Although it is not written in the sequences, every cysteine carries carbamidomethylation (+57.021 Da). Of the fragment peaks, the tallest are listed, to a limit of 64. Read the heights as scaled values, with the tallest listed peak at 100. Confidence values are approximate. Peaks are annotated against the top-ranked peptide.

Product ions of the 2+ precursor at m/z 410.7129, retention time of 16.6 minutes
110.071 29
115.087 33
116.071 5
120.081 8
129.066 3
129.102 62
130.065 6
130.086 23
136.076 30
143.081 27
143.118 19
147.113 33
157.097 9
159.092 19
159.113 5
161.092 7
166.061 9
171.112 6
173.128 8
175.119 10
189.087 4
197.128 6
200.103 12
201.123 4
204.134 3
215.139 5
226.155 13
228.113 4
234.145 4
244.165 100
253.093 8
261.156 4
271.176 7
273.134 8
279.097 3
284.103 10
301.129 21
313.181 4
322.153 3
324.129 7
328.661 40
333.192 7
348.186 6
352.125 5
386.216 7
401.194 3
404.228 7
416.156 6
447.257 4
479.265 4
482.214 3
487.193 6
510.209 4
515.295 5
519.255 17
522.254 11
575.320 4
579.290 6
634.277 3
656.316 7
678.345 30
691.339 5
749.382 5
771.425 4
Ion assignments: 147.11 y(1)+ +K | 244.17 y(2)+ +P | 522.25 y(4)+ +YD | 678.35 y(6)+ +GV | 749.38 y(7)+ +A | 143.08 b(2)+ +AA | 200.10 b(3)+ +G | 129.10 y(1)-H2O+ | 130.09 y(1)-NH3+ | 226.16 y(2)-H2O+ | 115.09 a(2)+ | 136.08 immonium Y
ID: AAGVYDPK
Conf.: 0.99
Mods: none | Chemical formula: C37H57N9O12 | Precursor mass error: -1.7 ppm | Explained intensity: 48% | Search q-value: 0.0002 | From protein: Malate dehydrogenase (A0A0F7STL3) | Residues: 153-160 | Precursor neutral mass: 819.411 Da

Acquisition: Sample organism: Phaffia rhodozyma. Conditions of this sample: strain: CBS 6938; material: cells; time: 12 h culture; extract: K-ε-GG ubiquitin remnant peptide enrichment. The proteins had been digested by trypsin. Peptides were fragmented with HCD and the spectra were recorded on Q Exactive HF-X.